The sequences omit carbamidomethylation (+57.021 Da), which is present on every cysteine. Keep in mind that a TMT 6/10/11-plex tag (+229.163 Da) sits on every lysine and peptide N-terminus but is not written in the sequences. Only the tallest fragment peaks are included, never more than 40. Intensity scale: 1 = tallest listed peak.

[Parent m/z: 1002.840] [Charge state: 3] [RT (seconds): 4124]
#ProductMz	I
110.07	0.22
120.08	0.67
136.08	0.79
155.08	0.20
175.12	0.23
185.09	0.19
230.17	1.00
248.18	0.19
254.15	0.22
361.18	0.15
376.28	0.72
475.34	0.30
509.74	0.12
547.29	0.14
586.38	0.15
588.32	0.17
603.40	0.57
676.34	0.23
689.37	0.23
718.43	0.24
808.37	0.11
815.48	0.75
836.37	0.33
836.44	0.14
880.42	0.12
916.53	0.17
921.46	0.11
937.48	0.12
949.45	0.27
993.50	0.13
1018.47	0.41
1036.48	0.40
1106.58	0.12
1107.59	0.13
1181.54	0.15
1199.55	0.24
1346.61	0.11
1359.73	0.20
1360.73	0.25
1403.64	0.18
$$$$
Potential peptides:
- STEECLSYFGVSETTGLTPDQVK (0.99)
PTMs: only the fixed ones
Molecular formula: C125[13C]8H210N28[15N]2O46S
Intensity explained: 72%
Source protein: Sarcoplasmic/endoplasmic reticulum calcium ATPase 1 (Atp2a1, Q8R429)
Species: Mus musculus
Precursor neutral mass: 3005.498 Da
Residues whose order the peaks leave open: S1-E3, V11-L17
Peaks accounted for: imm. F (120.08), imm. Y (136.08), cleaved tag (230.17), y1 (376.28), y2 (475.34), b3 (547.29), y3-17 (586.38), y3 (603.40), b4 (676.34), y4 (718.43), a5 (808.37), y5 (815.48), b5 (836.37), y6 (916.53), a6 (921.46), b6 (949.45), b7-18 (1018.47), b7 (1036.48), b8-18 (1181.54), b8 (1199.55), b9 (1346.61), b10 (1403.64)

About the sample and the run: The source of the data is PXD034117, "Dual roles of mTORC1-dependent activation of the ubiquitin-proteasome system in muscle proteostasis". The specimen is from Mus musculus. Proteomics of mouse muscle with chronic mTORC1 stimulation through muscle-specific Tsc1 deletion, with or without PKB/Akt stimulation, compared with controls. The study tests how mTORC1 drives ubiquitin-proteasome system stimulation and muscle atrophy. Conditions of this sample: material: skeletal muscle. Protein cleavage by trypsin. MS used: Q Exactive HF.